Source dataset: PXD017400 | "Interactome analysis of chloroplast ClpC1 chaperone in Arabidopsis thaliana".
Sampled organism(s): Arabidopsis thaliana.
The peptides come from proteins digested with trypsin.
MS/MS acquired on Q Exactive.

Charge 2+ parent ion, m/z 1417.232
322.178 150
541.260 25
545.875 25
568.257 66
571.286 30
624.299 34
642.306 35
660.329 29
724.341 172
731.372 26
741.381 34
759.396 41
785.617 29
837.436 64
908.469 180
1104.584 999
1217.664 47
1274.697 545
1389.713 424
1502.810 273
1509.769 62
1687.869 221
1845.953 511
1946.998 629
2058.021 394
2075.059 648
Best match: TTGLTDAVQTGTGQLN[Deamidated]GIPVALGVMDFR
P(correct): 0.99
Could also be: none
Mods: deamidation on N16
Chemical formula: C122H201N33O42S
Bond coverage: 14 of 27
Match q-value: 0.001
Protein match: Acetyl-coenzyme A carboxylase carboxyl transferase subunit beta, chloroplastic (accD, P56765)
Measured neutral mass: 2832.449 Da
Order not fixed by the main ion series: T1-A7, G11-T12, G13-Q14, P19-V20, G23-V24, M25-R28
Annotation: 568.257 y4, 642.306 b7-H2O, 660.329 b7, 724.341 y6, 741.381 b8-H2O, 759.396 b8, 837.436 y7, 908.469 y8, 1104.584 y10, 1217.664 y11, 1274.697 y12, 1389.713 y13, 1502.810 y14, 1687.869 y16, 1845.953 y18, 1946.998 y19, 2058.021 y20-NH3, 2075.059 y20